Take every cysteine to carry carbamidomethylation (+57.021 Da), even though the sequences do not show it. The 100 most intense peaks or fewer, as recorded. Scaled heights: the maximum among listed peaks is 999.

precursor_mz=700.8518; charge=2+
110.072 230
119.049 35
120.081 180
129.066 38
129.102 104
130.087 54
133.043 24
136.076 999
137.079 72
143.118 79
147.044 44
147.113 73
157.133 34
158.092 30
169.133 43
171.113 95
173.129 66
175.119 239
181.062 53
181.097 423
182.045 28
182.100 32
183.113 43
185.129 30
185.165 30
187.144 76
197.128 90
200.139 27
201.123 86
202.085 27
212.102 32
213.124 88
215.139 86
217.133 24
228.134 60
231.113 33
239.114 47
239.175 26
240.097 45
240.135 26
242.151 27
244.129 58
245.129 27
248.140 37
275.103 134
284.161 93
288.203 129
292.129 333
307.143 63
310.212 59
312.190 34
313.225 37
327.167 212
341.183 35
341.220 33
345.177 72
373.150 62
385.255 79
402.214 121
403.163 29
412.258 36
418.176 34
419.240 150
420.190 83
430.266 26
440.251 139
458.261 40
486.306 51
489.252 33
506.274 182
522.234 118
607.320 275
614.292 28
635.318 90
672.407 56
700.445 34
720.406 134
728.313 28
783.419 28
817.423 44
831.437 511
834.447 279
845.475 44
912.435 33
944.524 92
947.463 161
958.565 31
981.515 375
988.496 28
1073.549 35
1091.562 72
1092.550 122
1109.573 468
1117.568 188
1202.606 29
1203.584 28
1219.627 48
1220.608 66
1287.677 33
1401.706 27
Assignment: YQQFNLTSPFR
Confidence: near certain
Other candidates: none close
Modified residues: none | Chemical formula: C65H93N17O18 | Monoisotopic mass: 1399.6884 Da | Share of listed intensity explained: 49% | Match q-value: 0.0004 | Neutral mass: 1399.689 Da | Stretches of unproven order: Y1-Q2, P9-F10
Marked peaks: 136.076 Y immonium | 1109.573 y9 | 981.515 y8 | 292.129 b2 | 834.447 y7 | 607.320 y5 | 175.119 y1 | 506.274 y4 | 120.081 F immonium | 419.240 y3 | 275.103 b2-NH3 | 720.406 y6 | 1092.550 y9-NH3 | 402.214 y3-NH3 | 197.128 internal LT-H2O | 215.139 internal LT | 420.190 b3 | 187.144 internal LT-CO | 137.079 Y immonium isotope | 1091.562 y9-H2O | 1220.608 y10-NH3 | 228.134 internal NL | 1219.627 y10-H2O | 817.423 y7-NH3 | 158.092 y1-NH3 | 403.163 b3-NH3 | 245.129 internal PF | 200.139 internal NL-CO | 217.133 internal PF-CO

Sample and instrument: Species in the dataset: Spodoptera frugiperda and Trichoplusia ni. Recorded for this sample: strain: Sf21; material: cells; extract: tryptic peptides, high pH reversed-phase prefractionated; method: MaxQuant Andromeda peak list, HCD FTMS. For digestion, trypsin was used. Note that fragments of known charge are reported as if singly charged.